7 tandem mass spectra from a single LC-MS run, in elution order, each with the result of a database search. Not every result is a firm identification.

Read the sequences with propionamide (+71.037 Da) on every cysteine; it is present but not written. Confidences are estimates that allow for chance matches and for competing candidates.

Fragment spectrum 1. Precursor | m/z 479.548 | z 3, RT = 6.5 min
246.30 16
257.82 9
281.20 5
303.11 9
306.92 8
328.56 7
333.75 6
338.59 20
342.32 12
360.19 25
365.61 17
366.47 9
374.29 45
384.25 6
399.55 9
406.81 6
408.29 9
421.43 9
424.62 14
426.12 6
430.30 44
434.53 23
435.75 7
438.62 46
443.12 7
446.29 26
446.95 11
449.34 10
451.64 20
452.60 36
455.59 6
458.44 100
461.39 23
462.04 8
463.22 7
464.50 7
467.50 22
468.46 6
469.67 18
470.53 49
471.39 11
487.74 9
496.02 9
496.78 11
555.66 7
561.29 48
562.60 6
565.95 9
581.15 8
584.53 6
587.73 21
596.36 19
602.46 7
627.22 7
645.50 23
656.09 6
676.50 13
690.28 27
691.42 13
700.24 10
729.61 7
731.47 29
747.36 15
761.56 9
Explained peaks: 561.29 y5+; 438.62 b7++ or y8++; 374.29 b6++; 690.28 y6+; 446.29 y4+; 645.50 y11++; 596.36 b10++; 246.30 y2+; 747.36 b6+; 691.42 y6+ isotope; 281.20 y5++
Hits:
- M[Oxidation]ERENAEDAEVK (very strong)

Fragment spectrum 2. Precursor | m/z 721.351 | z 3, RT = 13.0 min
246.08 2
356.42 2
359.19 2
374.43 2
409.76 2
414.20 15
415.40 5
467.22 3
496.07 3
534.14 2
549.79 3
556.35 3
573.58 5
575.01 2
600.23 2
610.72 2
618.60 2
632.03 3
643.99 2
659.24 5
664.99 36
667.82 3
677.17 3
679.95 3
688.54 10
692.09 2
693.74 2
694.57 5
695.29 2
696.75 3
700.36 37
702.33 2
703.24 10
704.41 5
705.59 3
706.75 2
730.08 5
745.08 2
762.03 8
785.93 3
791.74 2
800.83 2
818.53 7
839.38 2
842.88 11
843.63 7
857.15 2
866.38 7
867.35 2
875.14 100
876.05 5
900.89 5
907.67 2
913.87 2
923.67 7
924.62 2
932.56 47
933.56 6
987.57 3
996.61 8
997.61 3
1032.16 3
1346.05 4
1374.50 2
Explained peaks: 875.14 y15++; 932.56 y16++; 664.99 y17+++; 414.20 b4+; 688.54 y18+++; 762.03 y13++; 996.61 y17++; 818.53 y7+; 415.40 b4+ isotope; 1032.16 y18++; 409.76 y7++
Hits:
- VAKDPENM[Oxidation]TNLDACKAQAR (very strong)

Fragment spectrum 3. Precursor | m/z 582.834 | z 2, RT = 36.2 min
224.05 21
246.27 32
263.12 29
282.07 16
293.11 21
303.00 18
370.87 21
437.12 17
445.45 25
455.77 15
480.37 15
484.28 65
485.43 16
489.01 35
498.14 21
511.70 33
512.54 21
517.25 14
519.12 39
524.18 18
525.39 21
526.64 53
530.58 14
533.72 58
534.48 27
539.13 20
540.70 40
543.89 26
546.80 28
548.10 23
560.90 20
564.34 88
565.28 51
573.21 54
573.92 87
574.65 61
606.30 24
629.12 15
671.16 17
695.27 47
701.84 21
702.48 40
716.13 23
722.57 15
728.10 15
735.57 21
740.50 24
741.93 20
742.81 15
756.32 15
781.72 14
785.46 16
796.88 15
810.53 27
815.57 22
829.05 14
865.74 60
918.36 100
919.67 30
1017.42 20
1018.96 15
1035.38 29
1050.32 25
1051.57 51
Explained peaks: 573.92 precursor-H2O++; 574.65 precursor-NH3++; 865.74 y8+; 526.64 y10++; 1051.57 y10+; 702.48 y7+; 445.45 y4+; 815.57 b8-H2O+; 282.07 b3-H2O+
Hits:
- LGEYVSALGKK (moderate)

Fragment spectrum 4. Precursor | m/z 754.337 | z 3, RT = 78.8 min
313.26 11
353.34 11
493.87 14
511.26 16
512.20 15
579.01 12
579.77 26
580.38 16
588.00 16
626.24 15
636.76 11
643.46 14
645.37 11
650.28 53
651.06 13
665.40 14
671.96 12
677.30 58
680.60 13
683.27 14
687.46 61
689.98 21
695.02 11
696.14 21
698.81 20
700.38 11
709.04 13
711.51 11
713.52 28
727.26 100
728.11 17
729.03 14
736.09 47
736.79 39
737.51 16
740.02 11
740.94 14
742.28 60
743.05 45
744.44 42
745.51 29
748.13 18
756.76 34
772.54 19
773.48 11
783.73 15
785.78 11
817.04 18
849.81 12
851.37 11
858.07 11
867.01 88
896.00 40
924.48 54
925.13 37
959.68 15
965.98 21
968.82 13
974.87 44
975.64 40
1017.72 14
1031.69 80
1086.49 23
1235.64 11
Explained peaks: 867.01 y16++; 1031.69 y19++; 677.30 y6+; 924.48 y17++; 650.28 y18+++; 736.09 y14++; 974.87 y18++; 579.77 y11++; 511.26 b5-H2O+; 493.87 y9++; 671.96 y13++; 636.76 y12++; 313.26 b3+
Hits:
- QALTDM[Oxidation]DQAIGDGDHGINMSR (very strong)

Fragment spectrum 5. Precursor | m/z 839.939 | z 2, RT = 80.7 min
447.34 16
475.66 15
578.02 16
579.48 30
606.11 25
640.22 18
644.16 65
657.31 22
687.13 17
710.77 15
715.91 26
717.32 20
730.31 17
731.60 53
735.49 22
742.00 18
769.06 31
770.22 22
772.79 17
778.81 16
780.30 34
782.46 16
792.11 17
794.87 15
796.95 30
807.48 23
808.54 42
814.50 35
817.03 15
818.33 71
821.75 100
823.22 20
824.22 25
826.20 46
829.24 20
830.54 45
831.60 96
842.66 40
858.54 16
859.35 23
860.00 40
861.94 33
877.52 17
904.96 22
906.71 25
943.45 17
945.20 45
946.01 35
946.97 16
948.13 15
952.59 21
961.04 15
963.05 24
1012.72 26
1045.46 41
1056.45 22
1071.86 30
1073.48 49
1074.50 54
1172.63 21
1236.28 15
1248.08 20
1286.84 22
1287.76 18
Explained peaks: 644.16 y11++; 1073.48 y9+; 945.20 y8+; 830.54 precursor-H2O++; 946.01 y8+ isotope; 606.11 b5+; 1286.84 y11+; 1056.45 y9-NH3+; 1172.63 y10+; 717.32 b6-NH3+ or y12++; 1287.76 y11+ isotope
Hits:
- MNFNVQTLNNISKR (strong)

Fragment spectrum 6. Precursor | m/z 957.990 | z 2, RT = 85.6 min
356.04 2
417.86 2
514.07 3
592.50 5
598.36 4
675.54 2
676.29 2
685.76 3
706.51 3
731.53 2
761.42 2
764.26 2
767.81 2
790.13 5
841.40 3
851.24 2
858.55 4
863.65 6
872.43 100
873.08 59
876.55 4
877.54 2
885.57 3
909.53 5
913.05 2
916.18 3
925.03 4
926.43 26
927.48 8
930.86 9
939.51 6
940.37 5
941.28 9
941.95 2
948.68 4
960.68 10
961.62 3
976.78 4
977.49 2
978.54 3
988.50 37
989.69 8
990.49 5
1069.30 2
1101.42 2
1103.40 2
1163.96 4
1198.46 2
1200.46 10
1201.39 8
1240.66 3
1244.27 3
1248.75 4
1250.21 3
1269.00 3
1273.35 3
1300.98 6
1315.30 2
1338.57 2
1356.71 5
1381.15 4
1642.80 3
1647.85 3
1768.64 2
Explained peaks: none made
Hits: unidentified

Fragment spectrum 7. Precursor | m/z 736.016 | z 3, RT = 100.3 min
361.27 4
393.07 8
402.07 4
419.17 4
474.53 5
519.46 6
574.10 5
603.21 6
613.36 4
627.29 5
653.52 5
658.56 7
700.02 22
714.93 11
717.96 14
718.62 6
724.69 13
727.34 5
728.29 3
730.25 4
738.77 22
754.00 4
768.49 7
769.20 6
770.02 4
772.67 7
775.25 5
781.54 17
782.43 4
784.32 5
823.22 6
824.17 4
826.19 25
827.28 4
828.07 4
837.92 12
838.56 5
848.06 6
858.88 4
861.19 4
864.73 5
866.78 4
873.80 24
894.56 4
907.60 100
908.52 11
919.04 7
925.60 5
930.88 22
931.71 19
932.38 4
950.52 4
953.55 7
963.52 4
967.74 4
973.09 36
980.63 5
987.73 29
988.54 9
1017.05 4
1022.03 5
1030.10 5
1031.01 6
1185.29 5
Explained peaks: 907.60 y15++; 973.09 y16++; 826.19 y14++; 717.96 b11++; 772.67 y7+
Hits:
- M[Oxidation]NMYDPFVYEQAAKNLQK (strong)
- MNM[Oxidation]YDPFVYEQAAKNLQK (very weak)

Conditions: Biological source: Eubacterium maltosivorans. Conditions of this sample: material: cells; time: late exponential phase. Peptides were generated by digestion with trypsin. Mass spectrometer: LTQ Orbitrap. Fragmentation method: CID. The fragment scans are low resolution (about ±0.5 m/z).